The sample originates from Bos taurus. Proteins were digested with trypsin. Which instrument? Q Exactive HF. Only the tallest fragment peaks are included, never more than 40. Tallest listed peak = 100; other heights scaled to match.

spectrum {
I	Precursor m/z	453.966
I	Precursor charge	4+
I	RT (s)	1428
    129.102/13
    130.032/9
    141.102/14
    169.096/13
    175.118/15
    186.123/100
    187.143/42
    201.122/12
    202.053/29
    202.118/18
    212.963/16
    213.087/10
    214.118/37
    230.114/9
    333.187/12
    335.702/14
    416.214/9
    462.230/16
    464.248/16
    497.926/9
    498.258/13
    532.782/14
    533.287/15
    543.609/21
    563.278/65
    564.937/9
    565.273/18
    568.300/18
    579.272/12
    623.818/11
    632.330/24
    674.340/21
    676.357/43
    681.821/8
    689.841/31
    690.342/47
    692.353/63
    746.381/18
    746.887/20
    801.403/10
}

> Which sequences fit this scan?
  C[Propionamide]M[Oxidation]IDQAHQEERPIR	99%

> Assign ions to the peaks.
{"175.118": "y1", "335.702": "y5^2", "464.248": "y7^2", "532.782": "y8^2", "568.300": "y9^2", "632.330": "y10^2", "689.841": "y11^2", "746.381": "y12^2", "497.926": "y12^3", "623.818": "y10-NH3^2", "498.258": "y12^3+i", "533.287": "y8^2+i", "690.342": "y11^2+i", "746.887": "y12^2+i"}